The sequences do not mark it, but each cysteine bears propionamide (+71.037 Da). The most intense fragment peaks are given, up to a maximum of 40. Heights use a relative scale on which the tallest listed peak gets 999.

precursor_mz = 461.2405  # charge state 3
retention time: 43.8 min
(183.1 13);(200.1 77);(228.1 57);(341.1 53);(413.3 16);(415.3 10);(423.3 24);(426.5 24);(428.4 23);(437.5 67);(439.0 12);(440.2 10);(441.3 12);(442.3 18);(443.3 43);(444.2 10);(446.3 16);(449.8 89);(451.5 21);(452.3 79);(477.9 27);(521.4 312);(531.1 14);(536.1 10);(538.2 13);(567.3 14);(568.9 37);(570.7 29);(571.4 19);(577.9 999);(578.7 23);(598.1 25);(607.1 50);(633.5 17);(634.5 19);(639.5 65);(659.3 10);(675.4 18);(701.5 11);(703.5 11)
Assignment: NLLSEDVDHIAR
Conf.: 99%
Next best: n/a
Chemical formula: C58H96N18O21; Theoretical neutral mass: 1380.6997 Da; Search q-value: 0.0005; Measured neutral mass: 1380.700 Da; Residues whose order the peaks leave open: N1-L2, E5-R12
Fragment matches: {"a2": 200.1, "b3": 341.1, "y8²⁺": 477.9, "y9²⁺": 521.4, "y10²⁺": 577.9}

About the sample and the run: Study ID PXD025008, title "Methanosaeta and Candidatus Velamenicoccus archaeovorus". Sample conditions: run type: fraction series; organism: Methanosaeta and Candidatus Velamenicoccus archaeovorus (enrichment culture); material: cells; medium: methanogenic medium with limonene as carbon source; extract: 10 000 S pellet (10kS cells); fraction: gel slice 10. Proteolytic enzyme: trypsin. Fragmentation by CID; spectra measured on LTQ Orbitrap Velos. Fragments were measured at unit resolution, so match them within 0.5 m/z.